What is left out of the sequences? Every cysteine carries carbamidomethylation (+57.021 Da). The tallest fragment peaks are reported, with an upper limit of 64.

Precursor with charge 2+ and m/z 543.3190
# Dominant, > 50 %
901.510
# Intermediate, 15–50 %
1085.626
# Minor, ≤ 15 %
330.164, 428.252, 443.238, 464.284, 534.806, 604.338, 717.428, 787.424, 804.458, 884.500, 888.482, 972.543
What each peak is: 604.338 -> y4, 717.428 -> y5 +L, 804.458 -> y6 +S, 901.510 -> y7 +P, 972.543 -> y8 +A, 787.424 -> y6-17, 884.500 -> y7-17, 464.284 -> b5-18, 534.806 -> precursor-17^2+, 1085.626 -> precursor
Suggested sequence: IAPSLK[hydroxyisobutyryl]SQR [highly likely, 85%]
Elemental formula: C47H84N14O15; Precursor error: -0.6 ppm; Share of listed intensity explained: 96%; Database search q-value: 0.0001; Source protein: Protein ERGIC-53 (Lman1, Q9D0F3); Residues: 90-98; Taxon: Mus musculus

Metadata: The sample comes from Mus musculus. Conditions of this sample: material: kidney. Protease for the digest: trypsin. These spectra were measured on timsTOF Pro. Multiply charged fragments may be listed at their singly charged m/z, since the data were charge-deconvoluted.